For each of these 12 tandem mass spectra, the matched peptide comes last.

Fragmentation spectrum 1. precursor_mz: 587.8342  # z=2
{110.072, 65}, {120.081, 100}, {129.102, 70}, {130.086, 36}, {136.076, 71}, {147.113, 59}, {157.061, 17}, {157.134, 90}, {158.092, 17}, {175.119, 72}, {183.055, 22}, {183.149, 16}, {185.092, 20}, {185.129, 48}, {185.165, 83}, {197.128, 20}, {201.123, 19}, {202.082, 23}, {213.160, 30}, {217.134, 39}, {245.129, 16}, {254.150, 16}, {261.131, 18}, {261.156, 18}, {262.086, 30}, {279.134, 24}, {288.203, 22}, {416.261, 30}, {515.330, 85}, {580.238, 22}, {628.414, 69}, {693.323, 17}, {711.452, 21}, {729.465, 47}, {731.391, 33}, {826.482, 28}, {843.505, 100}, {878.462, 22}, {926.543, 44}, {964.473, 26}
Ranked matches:
#1 ALM[Oxidation]NTIVQLR, 0.99
Ions assigned:
y1 +R 175.119
y2 +L 288.203
y3 +Q 416.261
y4 +V 515.330
y5 +I 628.414
y6 +T 729.465
y7 +N 843.505
b2 +AL 185.129
y1-NH3 158.092
y6-H2O 711.452
y7-NH3 826.482
y8-CH4SO 926.543
a2 157.134

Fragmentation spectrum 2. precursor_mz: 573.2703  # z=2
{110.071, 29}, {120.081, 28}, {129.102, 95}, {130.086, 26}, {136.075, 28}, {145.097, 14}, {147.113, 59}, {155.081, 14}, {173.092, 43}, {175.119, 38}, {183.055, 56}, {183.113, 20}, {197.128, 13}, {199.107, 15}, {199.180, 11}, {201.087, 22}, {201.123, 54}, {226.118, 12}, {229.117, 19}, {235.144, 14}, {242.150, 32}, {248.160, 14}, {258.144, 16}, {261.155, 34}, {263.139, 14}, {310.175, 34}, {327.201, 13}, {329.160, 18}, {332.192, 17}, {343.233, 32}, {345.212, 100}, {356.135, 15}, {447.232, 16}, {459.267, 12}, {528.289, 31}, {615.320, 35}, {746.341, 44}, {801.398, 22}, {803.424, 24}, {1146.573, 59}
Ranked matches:
#1 GDATWSPAGQR, 0.90
Ions assigned:
y1 +R 175.119
y5 528.289
y6 +S 615.320
y7 +W 801.398

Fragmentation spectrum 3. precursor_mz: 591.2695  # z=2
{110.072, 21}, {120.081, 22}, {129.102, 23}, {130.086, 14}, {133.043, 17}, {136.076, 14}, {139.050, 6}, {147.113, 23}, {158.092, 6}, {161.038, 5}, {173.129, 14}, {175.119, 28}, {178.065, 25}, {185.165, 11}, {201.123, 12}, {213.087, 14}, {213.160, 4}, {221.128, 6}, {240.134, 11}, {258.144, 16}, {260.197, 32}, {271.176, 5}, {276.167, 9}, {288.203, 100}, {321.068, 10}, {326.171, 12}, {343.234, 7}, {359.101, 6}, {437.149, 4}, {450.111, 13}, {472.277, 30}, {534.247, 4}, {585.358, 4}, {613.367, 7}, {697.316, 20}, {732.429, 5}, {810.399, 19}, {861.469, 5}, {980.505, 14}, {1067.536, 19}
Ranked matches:
#1 C[Carbamidomethyl]C[Carbamidomethyl]EFLPDLK, 0.99
Ions assigned:
y1 +K 147.113
y2 +L 260.197
y4 +PD 472.277
y5 +L 585.358
y6 +F 732.429
y7 +E 861.469
b2 +C[Carbamidomethyl]C[Carbamidomethyl] 321.068
b3 +E 450.111
y1-H2O 129.102
y1-NH3 130.086
a1 133.043
LPD internal 326.171
C[Carbamidomethyl]EF internal 437.149
imm. F 120.081

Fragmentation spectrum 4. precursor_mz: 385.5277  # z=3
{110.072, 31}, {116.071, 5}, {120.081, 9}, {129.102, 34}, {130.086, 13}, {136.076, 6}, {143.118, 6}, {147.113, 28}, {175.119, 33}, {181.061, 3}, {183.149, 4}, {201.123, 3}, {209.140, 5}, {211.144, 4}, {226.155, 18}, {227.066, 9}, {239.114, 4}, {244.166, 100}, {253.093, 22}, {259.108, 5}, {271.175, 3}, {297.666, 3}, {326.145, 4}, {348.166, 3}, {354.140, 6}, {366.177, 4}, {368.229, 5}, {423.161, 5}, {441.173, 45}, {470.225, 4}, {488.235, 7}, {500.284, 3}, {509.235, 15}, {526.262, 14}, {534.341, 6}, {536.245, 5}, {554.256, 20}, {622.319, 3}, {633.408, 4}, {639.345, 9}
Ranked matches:
#1 STHDLLEDPK, 0.99
Ions assigned:
y1 +K 147.113
y2 +P 244.166
y4 +ED 488.235
b3 +STH 326.145
b4 +D 441.173
b5 +L 554.256
y1-H2O 129.102
y1-NH3 130.086
y2-H2O 226.155
y4-H2O 470.225
b4-H2O 423.161
b5-H2O 536.245
a5 526.262
TH internal 239.114
HD internal 253.093
THD internal 354.140
HDL internal 366.177
imm. H 110.072

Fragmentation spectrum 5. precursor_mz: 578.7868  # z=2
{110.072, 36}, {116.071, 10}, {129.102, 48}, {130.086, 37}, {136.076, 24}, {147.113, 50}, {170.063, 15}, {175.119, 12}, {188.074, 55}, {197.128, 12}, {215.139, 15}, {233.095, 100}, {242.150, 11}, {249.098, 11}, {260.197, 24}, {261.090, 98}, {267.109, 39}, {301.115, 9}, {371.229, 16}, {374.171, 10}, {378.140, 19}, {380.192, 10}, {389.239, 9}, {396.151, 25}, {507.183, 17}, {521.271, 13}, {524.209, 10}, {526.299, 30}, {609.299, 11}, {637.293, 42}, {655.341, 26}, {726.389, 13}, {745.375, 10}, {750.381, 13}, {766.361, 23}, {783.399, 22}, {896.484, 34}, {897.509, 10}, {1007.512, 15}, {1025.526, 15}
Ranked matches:
#1 MELQEHEIK, 0.99
Ions assigned:
y1 +K 147.113
y2 +I 260.197
y3 +E 389.239
y4 +H 526.299
y5 +E 655.341
y6 +Q 783.399
y7 +L 896.484
y8 +E 1025.526
b2 +ME 261.090
b3 +L 374.171
y1-H2O 129.102
y1-NH3 130.086
y3-H2O 371.229
y8-H2O 1007.512
a2 233.095
LQ internal 242.150
EH-H2O internal 249.098
EH internal 267.109
EHE-H2O internal 378.140
HEI internal 380.192
EHE internal 396.151
QEHE internal 524.209
imm. H 110.072

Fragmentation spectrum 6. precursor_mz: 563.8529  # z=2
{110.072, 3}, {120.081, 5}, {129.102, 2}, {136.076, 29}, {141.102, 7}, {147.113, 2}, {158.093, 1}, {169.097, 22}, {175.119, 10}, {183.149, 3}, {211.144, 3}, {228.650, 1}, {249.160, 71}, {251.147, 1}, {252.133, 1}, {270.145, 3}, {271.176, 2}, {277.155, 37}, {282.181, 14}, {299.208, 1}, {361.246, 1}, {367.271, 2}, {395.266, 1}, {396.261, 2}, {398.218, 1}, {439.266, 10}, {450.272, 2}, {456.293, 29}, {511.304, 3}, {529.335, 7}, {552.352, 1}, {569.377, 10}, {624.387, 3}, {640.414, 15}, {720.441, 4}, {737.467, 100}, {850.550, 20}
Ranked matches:
#1 YILPALPALR, 0.99
Ions assigned:
y1 +R 175.119
y4 +PAL 456.293
y5 +L 569.377
y6 +A 640.414
y7 +P 737.467
y8 +L 850.550
b2 +YI 277.155
y1-NH3 158.093
y2-NH3 271.176
y4-NH3 439.266
y5-NH3 552.352
y7-NH3 720.441
a2 249.160
PA-CO internal 141.102
PA internal 169.097
LP-CO internal 183.149
LP internal 211.144
LPA internal 282.181
ILPA internal 395.266
PALPA internal 450.272
imm. Y 136.076

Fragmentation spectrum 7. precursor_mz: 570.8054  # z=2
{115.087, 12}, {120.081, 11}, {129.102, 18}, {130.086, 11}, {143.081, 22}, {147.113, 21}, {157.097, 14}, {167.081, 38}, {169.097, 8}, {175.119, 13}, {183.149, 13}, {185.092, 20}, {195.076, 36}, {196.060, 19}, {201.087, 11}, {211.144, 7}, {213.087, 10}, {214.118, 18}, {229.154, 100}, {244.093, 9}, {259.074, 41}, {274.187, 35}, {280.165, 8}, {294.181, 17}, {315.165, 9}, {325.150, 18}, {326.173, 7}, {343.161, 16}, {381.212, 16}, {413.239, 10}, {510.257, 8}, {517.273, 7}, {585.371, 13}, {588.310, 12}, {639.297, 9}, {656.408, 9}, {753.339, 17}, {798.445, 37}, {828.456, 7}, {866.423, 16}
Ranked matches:
#1 AAAEPLAGADVR, 0.99
Ions assigned:
y1 +R 175.119
y2 +V 274.187
y5 +GAD 517.273
y6 +A 588.310
y8 +PL 798.445
b2 +AA 143.081
b3 +A 214.118
b4 +E 343.161
b4-H2O 325.150
a2 115.087
a4 315.165
GAD internal 244.093

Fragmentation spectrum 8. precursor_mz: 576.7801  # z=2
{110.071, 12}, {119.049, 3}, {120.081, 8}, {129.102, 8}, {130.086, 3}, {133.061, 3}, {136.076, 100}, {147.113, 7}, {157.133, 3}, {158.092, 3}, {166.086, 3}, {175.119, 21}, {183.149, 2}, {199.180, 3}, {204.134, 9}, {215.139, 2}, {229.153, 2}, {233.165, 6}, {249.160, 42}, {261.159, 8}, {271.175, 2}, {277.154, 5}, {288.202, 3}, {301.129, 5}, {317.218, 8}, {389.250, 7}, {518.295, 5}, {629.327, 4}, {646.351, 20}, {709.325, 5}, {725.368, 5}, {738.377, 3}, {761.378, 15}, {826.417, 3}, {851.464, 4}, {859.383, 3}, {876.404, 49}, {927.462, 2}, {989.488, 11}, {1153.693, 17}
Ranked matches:
#1 YLDDQETLR, 0.99
Ions assigned:
y1 +R 175.119
y2 +L 288.202
y3 +T 389.250
y4 +E 518.295
y5 +Q 646.351
y6 +D 761.378
y7 +D 876.404
y8 +L 989.488
b2 +YL 277.154
y1-NH3 158.092
y2-NH3 271.175
y5-NH3 629.327
y7-NH3 859.383
a2 249.160
TL internal 215.139
imm. Y 136.076

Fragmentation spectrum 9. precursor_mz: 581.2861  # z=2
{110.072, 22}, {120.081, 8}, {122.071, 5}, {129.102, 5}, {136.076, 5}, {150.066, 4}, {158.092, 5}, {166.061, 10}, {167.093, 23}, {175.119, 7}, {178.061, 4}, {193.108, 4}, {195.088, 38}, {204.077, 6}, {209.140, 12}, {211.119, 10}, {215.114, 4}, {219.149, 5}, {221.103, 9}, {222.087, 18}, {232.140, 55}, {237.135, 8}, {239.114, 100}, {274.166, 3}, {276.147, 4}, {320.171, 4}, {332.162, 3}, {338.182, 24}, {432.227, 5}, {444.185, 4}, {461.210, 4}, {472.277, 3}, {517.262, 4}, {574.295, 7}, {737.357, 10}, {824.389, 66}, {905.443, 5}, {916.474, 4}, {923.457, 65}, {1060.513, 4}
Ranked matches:
#1 THVSYLNDGR, 0.99
Ions assigned:
y1 +R 175.119
y2 +G 232.140
y4 +ND 461.210
y5 +L 574.295
y6 +Y 737.357
y7 +S 824.389
y8 +V 923.457
y9 +H 1060.513
b2 +TH 239.114
b3 +V 338.182
y1-NH3 158.092
y2-NH3 215.114
y4-NH3 444.185
y8-H2O 905.443
b2-H2O 221.103
b3-H2O 320.171
a2 211.119
HV-CO internal 209.140
HV internal 237.135
imm. H 110.072
imm. Y 136.076

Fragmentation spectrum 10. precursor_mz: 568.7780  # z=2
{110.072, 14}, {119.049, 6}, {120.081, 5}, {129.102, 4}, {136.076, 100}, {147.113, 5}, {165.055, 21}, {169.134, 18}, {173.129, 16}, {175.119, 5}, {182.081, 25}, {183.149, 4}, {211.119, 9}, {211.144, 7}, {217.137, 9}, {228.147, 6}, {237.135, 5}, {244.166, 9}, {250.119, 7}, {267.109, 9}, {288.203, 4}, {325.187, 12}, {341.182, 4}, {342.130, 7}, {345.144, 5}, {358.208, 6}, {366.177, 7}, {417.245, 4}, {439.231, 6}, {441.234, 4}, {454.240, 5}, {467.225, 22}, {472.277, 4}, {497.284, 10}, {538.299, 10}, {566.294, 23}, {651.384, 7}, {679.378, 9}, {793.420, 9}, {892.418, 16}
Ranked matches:
#1 LMSC[Carbamidomethyl]LDELR, 0.90
Ions assigned:
y1 +R 175.119
y2 +L 288.203
y3 +E 417.245
y7 892.418
a2 217.137

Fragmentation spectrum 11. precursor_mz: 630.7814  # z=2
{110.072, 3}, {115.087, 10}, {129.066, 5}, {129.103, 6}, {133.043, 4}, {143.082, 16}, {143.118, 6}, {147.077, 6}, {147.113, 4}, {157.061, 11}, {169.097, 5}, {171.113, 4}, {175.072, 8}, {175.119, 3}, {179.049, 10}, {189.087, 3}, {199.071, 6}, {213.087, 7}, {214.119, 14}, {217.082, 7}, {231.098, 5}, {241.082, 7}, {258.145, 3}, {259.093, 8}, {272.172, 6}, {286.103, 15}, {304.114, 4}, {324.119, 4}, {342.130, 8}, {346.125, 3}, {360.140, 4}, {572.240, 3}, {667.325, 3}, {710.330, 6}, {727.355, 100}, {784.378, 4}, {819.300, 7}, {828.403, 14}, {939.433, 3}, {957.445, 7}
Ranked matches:
#1 SSEETPPTC[Carbamidomethyl]PR, 0.99
Ions assigned:
y1 +R 175.119
y2 +P 272.172
y6 727.355
y7 +T 828.403
y8 +E 957.445
b2 +SS 175.072
b3 +E 304.114
y6-NH3 710.330
y8-H2O 939.433
b2-H2O 157.061
b3-H2O 286.103
a2 147.077
SE-CO internal 189.087
SE-H2O internal 199.071
ET-H2O internal 213.087
SE internal 217.082
ET internal 231.098
EE-H2O internal 241.082
EE internal 259.093
EET-H2O internal 342.130
SEE internal 346.125
EET internal 360.140
imm. C(cam) 133.043

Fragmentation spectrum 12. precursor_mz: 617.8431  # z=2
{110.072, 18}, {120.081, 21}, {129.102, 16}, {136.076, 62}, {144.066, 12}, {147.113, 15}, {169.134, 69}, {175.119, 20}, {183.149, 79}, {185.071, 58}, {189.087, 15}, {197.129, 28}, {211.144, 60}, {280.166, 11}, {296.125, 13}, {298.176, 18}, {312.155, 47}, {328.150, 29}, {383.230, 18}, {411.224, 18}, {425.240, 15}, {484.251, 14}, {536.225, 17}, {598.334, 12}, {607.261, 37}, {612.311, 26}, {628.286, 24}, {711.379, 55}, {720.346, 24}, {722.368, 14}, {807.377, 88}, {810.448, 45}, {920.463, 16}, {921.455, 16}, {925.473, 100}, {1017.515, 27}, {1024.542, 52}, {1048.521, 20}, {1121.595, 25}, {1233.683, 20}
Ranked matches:
#1 LPVDVVQRPPD, 0.99
Ions assigned:
y3 +PPD 328.150
y4 +R 484.251
y5 +Q 612.311
y6 +V 711.379
y7 +V 810.448
y8 +D 925.473
y9 +V 1024.542
y10 +P 1121.595
b2 +LP 211.144
b4 +VD 425.240
a2 183.149
PVD internal 312.155
PVDV internal 411.224

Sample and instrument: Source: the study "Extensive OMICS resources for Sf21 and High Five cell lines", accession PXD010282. The study's record names Spodoptera frugiperda and Trichoplusia ni. Digestion protease: trypsin. Multiply charged fragments may be listed at their singly charged m/z, since the data were charge-deconvoluted.